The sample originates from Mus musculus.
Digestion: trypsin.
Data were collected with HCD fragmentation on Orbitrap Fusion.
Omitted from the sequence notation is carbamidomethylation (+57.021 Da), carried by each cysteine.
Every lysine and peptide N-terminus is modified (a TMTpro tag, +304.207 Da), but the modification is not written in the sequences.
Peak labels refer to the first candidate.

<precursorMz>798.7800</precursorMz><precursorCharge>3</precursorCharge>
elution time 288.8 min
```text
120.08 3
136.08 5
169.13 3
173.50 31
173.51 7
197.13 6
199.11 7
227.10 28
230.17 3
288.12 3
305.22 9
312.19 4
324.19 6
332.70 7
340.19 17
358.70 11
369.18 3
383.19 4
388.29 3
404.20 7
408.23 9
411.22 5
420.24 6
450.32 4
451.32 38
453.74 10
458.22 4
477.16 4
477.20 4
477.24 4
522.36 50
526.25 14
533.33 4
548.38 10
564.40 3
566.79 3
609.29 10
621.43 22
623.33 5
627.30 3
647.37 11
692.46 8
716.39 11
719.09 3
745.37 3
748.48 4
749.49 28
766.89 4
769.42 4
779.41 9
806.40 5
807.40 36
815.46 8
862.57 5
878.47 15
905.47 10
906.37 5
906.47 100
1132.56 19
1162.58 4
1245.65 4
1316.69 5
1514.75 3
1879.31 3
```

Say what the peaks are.
906.47 b5, 522.36 y2, 451.32 y1, 807.40 b4, 227.10 int. PE, 749.49 y5, 621.43 y3, 1132.56 b7, 340.19 int. PEI, 878.47 a5, 526.25 int. PEIAD, 647.37 b3, 305.22 cleaved tag, 779.41 a4, 692.46 y4, 199.11 int. PE-CO, 197.13 int. VP, 420.24 b1, 862.57 y6, 1316.69 b9, 411.22 int. PEIA, 1245.65 b8, 533.33 b2, 627.30 int. PEIADT, 1514.75 b11-H2O, 288.12 int. ADT, 169.13 int. VP-CO

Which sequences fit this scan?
{"DLNCVPEIADTLGAVAK": "99%"}

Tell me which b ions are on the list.
b1, b2, b3, b4, b5, b7, b8 and b9.

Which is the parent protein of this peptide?
Protein arginine N-methyltransferase 5 (Prmt5, Q8CIG8), residues 19 to 35.

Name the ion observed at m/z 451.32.
m/z 451.32 is labelled y1, which refers to the last residue (K), charge 1+.

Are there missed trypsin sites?
The peptide contains none.